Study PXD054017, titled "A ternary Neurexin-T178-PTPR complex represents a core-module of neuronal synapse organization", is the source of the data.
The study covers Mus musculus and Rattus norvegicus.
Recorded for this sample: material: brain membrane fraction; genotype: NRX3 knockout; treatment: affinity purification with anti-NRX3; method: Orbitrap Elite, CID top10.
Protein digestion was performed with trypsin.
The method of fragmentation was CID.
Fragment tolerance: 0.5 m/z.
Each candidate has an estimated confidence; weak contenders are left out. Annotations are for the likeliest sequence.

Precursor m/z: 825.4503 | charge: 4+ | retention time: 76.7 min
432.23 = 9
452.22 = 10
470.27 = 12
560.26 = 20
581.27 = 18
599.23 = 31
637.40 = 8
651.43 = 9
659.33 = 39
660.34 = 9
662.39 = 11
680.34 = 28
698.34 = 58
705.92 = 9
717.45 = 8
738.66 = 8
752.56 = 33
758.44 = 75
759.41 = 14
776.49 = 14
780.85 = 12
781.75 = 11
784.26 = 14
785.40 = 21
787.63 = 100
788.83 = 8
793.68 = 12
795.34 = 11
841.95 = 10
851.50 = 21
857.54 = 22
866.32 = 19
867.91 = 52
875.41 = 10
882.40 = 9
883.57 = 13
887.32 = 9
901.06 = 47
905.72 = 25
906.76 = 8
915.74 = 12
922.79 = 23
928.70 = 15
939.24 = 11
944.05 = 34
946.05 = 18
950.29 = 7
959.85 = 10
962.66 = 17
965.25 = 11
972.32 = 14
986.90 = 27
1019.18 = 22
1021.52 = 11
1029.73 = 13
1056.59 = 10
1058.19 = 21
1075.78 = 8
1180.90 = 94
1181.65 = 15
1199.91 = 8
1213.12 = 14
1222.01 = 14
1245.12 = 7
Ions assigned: 432.23 (y3 +QER), 560.26 (y4 +Q), 659.33 (y5 +V), 758.44 (y6 +V), 857.54 (y7 +V), 1056.59 (y9 +QA), 905.72 (y16^2+), 1019.18 (y18^2+ +NL), 1075.78 (y19^2+ +I), 717.45 (y19^3+), 1180.90 (y21^2+ +PL), 787.63 (y21^3+), 1245.12 (y22^2+ +Q), 867.91 (y23^3+ +L), 901.06 (y24^3+ +V), 944.05 (y25^3+ +E), 470.27 (b4), 599.23 (b5 +E), 698.34 (b6 +V), 1222.01 (b22^2+), 452.22 (b4-H2O), 581.27 (b5-H2O), 680.34 (b6-H2O), 660.34 (y5 13C), 759.41 (y6 13C)
Top hit: [+27.9949]-SPQEEVLQPLINLYGLLHGLQAVVVQQER (uncertain, 45%) / S[+27.9949]PQEEVLQPLINLYGLLHGLQAVVVQQER (uncertain, 40%) / another sequence or form (outside chance, 15%)
The doubt is over which residue is modified.
Source protein: Rho guanine nucleotide exchange factor 2 (Arhgef2, Q60875)
Measured neutral mass: 3297.772 Da